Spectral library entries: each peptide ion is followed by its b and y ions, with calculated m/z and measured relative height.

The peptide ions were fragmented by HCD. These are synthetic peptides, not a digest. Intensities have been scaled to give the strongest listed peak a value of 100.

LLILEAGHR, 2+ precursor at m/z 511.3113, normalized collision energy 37
* 175.1190;35 (y1)
* 227.1754;84 (b2)
* 312.1779;2 (y2)
* 340.2595;8 (b3)
* 341.6852;5 (y6²⁺)
* 369.1993;12 (y3)
* 398.2272;3 (y7²⁺)
* 440.2365;45 (y4)
* 569.2791;62 (y5)
* 682.3631;100 (y6)
* 795.4471;88 (y7)
* 908.5312;12 (y8)

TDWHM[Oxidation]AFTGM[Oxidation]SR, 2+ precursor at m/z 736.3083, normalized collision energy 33
* 175.1190;34 (y1)
* 217.0819;10 (b2)
* 262.1510;13 (y2)
* 403.1612;10 (b3)
* 466.2079;28 (y4)
* 535.2313;75 (y9²⁺)
* 540.2201;60 (b4)
* 567.2555;34 (y5)
* 628.2710;32 (y10²⁺)
* 685.7844;10 (y11²⁺)
* 687.2555;25 (b5)
* 714.3239;55 (y6)
* 758.2927;16 (b6)
* 785.3610;100 (y7)
* 932.3964;63 (y8)
* 1069.4553;15 (y9)

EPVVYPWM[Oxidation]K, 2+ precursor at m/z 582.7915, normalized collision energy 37
* 147.1128;6 (y1)
* 227.1026;4 (b2)
* 289.1438;3 (y4²⁺)
* 294.1482;51 (y2)
* 326.1711;3 (b3)
* 370.6754;1 (y5²⁺)
* 480.2275;22 (y3)
* 518.2703;1 (y8²⁺)
* 577.2803;100 (y4)
* 740.3436;37 (y5)
* 839.4120;7 (y6)
* 938.4804;4 (y7)

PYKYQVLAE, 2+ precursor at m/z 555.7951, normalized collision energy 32
* 148.0604;78 (y1)
* 219.0975;100 (y2)
* 261.1234;34 (b2)
* 332.1816;7 (y3)
* 389.2183;34 (b3)
* 390.2080;28 (b6²⁺)
* 446.7500;14 (b7²⁺)
* 552.2817;13 (b4)
* 680.3402;32 (b5)
* 779.4086;60 (b6)
* 850.4669;36 (y7)
* 892.4927;26 (b7)
* 963.5298;9 (b8)
* 1013.5302;10 (y8)

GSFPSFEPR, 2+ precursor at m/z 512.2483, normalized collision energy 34
* 145.0608;2 (b2)
* 175.1190;16 (y1)
* 272.1717;40 (y2)
* 292.1292;1 (b3)
* 366.6874;38 (y6²⁺)
* 389.1819;1 (b4)
* 401.2143;4 (y3)
* 440.2216;2 (y7²⁺)
* 548.2827;20 (y4)
* 635.3148;56 (y5)
* 732.3675;100 (y6)
* 879.4359;4 (y7)

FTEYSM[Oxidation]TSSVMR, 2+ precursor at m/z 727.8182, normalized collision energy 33
* 175.1190;82 (y1)
* 249.1234;43 (b2)
* 306.1594;28 (y2)
* 378.1660;23 (b3)
* 405.2278;7 (y3)
* 492.2599;26 (y4)
* 579.2919;61 (y5)
* 680.3396;93 (y6)
* 827.3750;42 (y7)
* 914.4070;100 (y8)
* 1077.4703;77 (y9)
* 1206.5129;44 (y10)

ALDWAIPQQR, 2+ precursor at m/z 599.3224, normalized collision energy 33
* 175.1190;20 (y1)
* 185.1284;13 (b2)
* 300.1554;15 (b3)
* 303.1775;1 (y2)
* 431.2361;2 (y3)
* 486.2347;7 (b4)
* 528.2889;100 (y4)
* 557.2719;10 (b5)
* 641.3729;30 (y5)
* 670.3559;1 (b6)
* 712.4100;47 (y6)
* 898.4894;18 (y7)
* 1013.5163;23 (y8)

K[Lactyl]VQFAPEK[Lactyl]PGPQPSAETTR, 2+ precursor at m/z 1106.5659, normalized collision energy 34
* 175.1190;10 (y1)
* 300.1918;21 (b2)
* 377.2143;4 (y3)
* 428.2504;23 (b3)
* 570.7858;4 (y11²⁺)
* 575.3188;11 (b4)
* 646.3559;7 (b5)
* 761.3788;19 (y7)
* 1043.5116;9 (y10)
* 1140.5643;100 (y11)
* 1340.6804;9 (y12)
* 1566.7759;73 (y14)
* 1637.8130;9 (y15)

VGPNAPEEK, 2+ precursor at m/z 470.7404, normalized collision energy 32
* 147.1128;8 (y1)
* 157.0972;11 (b2)
* 276.1554;19 (y2)
* 392.6954;100 (y7²⁺)
* 405.1980;2 (y3)
* 421.2061;22 (y8²⁺)
* 439.2299;2 (b5)
* 502.2508;64 (y4)
* 573.2878;35 (y5)
* 687.3308;44 (y6)
* 784.3835;20 (y7)
* 841.4050;38 (y8)

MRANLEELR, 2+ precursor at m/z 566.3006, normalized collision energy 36
* 175.1190;61 (y1)
* 288.1489;13 (b2)
* 288.2030;100 (y2)
* 293.6601;1 (b5²⁺)
* 358.1814;3 (b6²⁺)
* 359.1860;2 (b3)
* 417.2456;16 (y3)
* 473.2289;8 (b4)
* 500.7803;6 (y8²⁺)
* 546.2882;13 (y4)
* 586.3130;14 (b5)
* 659.3723;12 (y5)
* 715.3556;38 (b6)
* 773.4152;16 (y6)
* 844.3982;97 (b7)
* 957.4822;9 (b8)